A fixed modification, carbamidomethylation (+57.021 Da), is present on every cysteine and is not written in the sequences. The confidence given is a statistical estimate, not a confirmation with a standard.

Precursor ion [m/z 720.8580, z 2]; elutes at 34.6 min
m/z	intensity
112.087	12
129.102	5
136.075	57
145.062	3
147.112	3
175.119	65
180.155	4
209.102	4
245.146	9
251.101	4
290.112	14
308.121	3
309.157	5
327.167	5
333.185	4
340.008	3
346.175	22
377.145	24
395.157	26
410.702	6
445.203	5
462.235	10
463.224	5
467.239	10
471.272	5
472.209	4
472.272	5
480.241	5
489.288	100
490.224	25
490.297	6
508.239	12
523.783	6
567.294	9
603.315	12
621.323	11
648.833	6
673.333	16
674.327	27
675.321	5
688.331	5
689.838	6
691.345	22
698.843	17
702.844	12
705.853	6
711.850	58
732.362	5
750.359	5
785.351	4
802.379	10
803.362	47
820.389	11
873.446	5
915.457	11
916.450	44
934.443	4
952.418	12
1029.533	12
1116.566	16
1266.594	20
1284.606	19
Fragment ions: [(112.087, "immonium R-NH3"), (136.075, "immonium Y"), (145.062, "b2+"), (175.119, "y1+"), (251.101, "SY internal"), (290.112, "b3-H2O+"), (308.121, "b3+"), (346.175, "y6++"), (377.145, "b4-H2O+"), (395.157, "b4+"), (410.702, "y7++"), (467.239, "y8++"), (471.272, "y4-H2O+"), (480.241, "a5+"), (489.288, "y4+"), (490.224, "b5-H2O+"), (508.239, "b5+"), (523.783, "y9++"), (567.294, "y10++"), (603.315, "b6-H2O+"), (621.323, "b6+"), (648.833, "y11++"), (673.333, "y6-H2O+"), (674.327, "y6-NH3+"), (691.345, "y6+"), (711.850, "p-H2O++"), (732.362, "b7-H2O+"), (750.359, "b7+"), (802.379, "y7-H2O+"), (803.362, "y7-NH3+"), (820.389, "y7+"), (915.457, "y8-H2O+"), (916.450, "y8-NH3+"), (952.418, "b9+"), (1029.533, "y9-NH3+"), (1116.566, "y10-NH3+"), (1266.594, "b12+")]
Peptide call: GSYSLLESDGTRR, 0.99
Modified residues: none | Molecular formula: C59H97N19O23 | Monoisotopic mass: 1439.7005 Da | Backbone bonds with an ion: 8 of 12 | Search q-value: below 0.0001 | Measured neutral mass: 1439.701 Da | Residues the ladder does not order: G1-S2, S8-D9, G10-R12

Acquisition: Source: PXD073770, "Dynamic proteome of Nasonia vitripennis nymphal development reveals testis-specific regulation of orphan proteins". This one is from Nasonia vitripennis. The digesting enzyme was trypsin. MS/MS acquired on Q Exactive HF.